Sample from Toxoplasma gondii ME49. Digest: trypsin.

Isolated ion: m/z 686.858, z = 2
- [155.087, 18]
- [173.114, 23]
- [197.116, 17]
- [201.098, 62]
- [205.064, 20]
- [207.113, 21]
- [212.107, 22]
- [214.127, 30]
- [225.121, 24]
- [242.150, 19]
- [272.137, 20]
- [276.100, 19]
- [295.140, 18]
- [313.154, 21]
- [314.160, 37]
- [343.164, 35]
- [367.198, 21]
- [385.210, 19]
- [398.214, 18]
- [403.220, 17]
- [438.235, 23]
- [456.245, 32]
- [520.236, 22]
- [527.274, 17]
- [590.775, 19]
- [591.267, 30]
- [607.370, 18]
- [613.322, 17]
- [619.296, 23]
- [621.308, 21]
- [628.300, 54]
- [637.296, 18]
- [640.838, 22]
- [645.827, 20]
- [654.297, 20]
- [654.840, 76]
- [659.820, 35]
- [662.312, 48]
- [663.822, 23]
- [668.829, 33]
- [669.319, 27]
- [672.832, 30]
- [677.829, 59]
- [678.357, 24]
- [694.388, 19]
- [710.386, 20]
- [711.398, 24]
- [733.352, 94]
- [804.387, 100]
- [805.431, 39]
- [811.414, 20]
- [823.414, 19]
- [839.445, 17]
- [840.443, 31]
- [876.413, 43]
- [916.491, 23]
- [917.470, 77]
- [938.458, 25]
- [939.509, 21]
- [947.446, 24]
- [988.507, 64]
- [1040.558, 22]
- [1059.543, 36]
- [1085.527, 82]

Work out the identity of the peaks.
[(520.236, "y4"), (662.312, "y6 +AA"), (733.352, "y7 +A"), (804.387, "y8 +A"), (917.470, "y9 +L"), (988.507, "y10 +A"), (1059.543, "y11 +A"), (385.210, "b4"), (456.245, "b5 +A"), (711.398, "b8 +LAA"), (367.198, "b4-18"), (438.235, "b5-18")]

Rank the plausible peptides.
EALAALAAAASEER
Est. probability: 99%

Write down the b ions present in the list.
b4, b5 and b8.

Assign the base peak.
You are looking at y8 at m/z 804.387, which corresponds to the last 8 residues (AAAASEER), charge 1+.